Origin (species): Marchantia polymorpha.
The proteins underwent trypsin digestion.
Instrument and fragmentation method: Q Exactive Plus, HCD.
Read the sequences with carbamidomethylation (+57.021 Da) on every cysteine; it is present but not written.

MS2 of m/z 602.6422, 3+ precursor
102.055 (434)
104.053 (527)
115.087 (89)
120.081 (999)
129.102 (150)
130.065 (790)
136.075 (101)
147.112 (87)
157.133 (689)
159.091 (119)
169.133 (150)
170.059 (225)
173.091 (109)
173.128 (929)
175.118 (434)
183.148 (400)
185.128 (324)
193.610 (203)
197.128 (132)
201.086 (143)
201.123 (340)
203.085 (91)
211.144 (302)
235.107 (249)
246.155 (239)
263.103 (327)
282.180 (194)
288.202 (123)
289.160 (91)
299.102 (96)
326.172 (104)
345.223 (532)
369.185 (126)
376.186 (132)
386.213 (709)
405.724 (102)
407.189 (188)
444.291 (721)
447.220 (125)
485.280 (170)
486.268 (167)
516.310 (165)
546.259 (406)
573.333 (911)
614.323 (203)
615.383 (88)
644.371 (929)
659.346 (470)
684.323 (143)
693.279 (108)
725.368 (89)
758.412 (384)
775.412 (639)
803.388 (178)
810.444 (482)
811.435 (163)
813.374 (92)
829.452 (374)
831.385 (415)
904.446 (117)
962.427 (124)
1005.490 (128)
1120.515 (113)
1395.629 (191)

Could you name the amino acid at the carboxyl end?
Residue: arginine (R).

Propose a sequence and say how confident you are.
SLPLAGFDTEMAEVVAR
ID confidence: 99%
Also possible: none

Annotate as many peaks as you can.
[(175.12, "y1"), (246.16, "y2"), (345.22, "y3"), (444.29, "y4"), (573.33, "y5"), (644.37, "y6"), (775.41, "y7"), (904.45, "y8"), (1005.49, "y9"), (1120.52, "y10"), (803.39, "y15++"), (201.12, "b2"), (173.13, "a2"), (157.13, "int LA-CO"), (173.09, "int AE-CO"), (183.15, "int LP-CO"), (185.13, "int LA"), (201.09, "int AE"), (203.09, "int MA"), (211.14, "int LP"), (235.11, "int FD-CO"), (263.10, "int FD"), (282.18, "int PLA"), (486.27, "int PLAGF"), (102.06, "imm(E)"), (104.05, "imm(M)"), (120.08, "imm(F)")]

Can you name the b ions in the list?
b2.

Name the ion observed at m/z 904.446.
The ion y8 gives the peak at m/z 904.446; it corresponds to the last 8 residues (EMAEVVAR), charge 1+.

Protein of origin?
Glutathione reductase (Mp_1g25390, A0AAF6AU61), residues 228 to 244; the same sequence is also encoded elsewhere (other genes: 1).

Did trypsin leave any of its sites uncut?
No, none.